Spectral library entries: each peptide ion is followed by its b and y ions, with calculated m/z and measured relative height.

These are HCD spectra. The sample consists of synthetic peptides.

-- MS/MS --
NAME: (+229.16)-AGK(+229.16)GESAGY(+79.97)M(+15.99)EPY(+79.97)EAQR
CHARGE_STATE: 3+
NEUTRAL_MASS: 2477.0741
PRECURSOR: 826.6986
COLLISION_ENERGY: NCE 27
175.119:23% [y1]
301.207:11% [b1]
303.178:10% [y2]
374.215:19% [y3]
386.758:7% [b4^2]
451.279:43% [b5^2]
494.795:18% [b6^2]
503.257:8% [y4]
530.314:51% [b7^2]
558.824:16% [b8^2]
680.339:27% [b9^2]
753.857:22% [b10^2]
818.378:100% [b11^2]
843.340:60% [y6]
988.419:10% [b13^2]
1052.941:22% [b14^2]
1088.459:16% [b15^2]
1089.444:19% [y16^2]
1152.489:19% [b16^2]
1419.469:8% [y10]

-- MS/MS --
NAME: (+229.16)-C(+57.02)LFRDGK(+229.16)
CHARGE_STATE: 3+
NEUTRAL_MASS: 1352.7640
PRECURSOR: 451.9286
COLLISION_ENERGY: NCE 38
352.716:6% [y4^2]
376.276:84% [y1]
390.201:93% [b1]
403.731:18% [b4^2]
426.250:13% [y5^2]
433.297:100% [y2]
461.244:47% [b5^2]
482.793:15% [y6^2]
489.755:3% [b6^2]
503.285:71% [b2]
548.324:61% [y3]
650.353:24% [b3]

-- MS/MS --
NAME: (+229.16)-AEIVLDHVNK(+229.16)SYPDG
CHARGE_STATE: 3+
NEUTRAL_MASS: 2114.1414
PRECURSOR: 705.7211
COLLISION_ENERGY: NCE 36
191.066:1% [y2]
288.119:43% [y3]
301.207:13% [b1]
430.250:29% [b2]
451.182:6% [y4]
504.290:74% [b7^2]
543.334:45% [b3]
553.824:17% [b8^2]
610.845:12% [b9^2]
623.325:3% [y9^2]
642.402:53% [b4]
755.486:17% [b5]
789.474:3% [b10^2]
832.990:3% [b11^2]
870.513:100% [b6]
895.472:5% [y6]
914.522:3% [b12^2]
1007.572:4% [b7]
1009.515:19% [y7]
1106.641:1% [b8]
1108.584:8% [y8]
1245.642:1% [y9]

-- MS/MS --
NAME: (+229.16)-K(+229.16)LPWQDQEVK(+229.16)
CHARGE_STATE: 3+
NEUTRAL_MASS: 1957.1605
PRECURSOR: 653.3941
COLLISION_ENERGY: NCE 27
294.218:5% [b1^2]
350.760:25% [b2^2]
376.276:31% [y1]
399.286:3% [b3^2]
475.344:19% [y2]
488.269:2% [y6^2]
492.326:25% [b4^2]
556.355:39% [b5^2]
587.428:4% [b1]
604.387:13% [y3]
613.869:100% [b6^2]
629.835:15% [y8^2]
677.898:19% [b7^2]
686.377:4% [y9^2]
700.512:11% [b2]
732.445:31% [y4]
742.419:32% [b8^2]
791.953:16% [b9^2]
847.472:19% [y5]
975.531:5% [y6]
983.644:3% [b4]
1258.663:4% [y8]

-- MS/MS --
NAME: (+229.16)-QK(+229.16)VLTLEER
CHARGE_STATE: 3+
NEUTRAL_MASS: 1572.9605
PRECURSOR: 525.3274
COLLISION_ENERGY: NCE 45
175.119:100% [y1]
304.162:85% [y2]
358.247:43% [b2^2]
407.781:44% [b3^2]
433.204:4% [y3]
464.323:54% [b4^2]
514.847:40% [b5^2]
546.288:8% [y4]
571.389:9% [b6^2]
608.877:4% [y8^2]
635.910:6% [b7^2]
647.336:14% [y5]
715.487:3% [b2]
760.420:14% [y6]
814.555:2% [b3]
859.488:11% [y7]
1028.687:2% [b5]

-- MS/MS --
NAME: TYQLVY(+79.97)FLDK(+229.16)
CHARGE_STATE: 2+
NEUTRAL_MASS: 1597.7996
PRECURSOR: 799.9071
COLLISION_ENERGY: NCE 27
265.118:16% [b2]
376.276:67% [y1]
393.177:61% [b3]
491.303:53% [y2]
506.261:41% [b4]
547.280:10% [y6^2]
603.822:16% [y7^2]
604.387:35% [y3]
605.329:9% [b5]
667.852:19% [y8^2]
751.455:51% [y4]
848.359:10% [b6]
994.485:100% [y5]
1093.553:60% [y6]
1206.637:38% [y7]

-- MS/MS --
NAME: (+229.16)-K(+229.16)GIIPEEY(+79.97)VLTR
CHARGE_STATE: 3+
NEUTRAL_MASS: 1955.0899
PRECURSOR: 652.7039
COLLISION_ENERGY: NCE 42
175.119:34% [y1]
276.167:16% [y2]
294.218:5% [b1^2]
322.728:43% [b2^2]
379.270:100% [b3^2]
389.251:8% [y3]
435.812:50% [b4^2]
484.339:2% [b5^2]
488.319:7% [y4]
543.747:9% [y8^2]
548.860:15% [b6^2]
587.428:6% [b1]
613.381:31% [b7^2]
644.450:14% [b2]
731.349:9% [y5]
734.896:13% [b8^2]
757.534:18% [b3]
784.430:4% [b9^2]
860.391:9% [y6]
870.618:12% [b4]
891.496:5% [b11^2]
1086.487:40% [y8]
1199.571:5% [y9]
1369.676:2% [y11]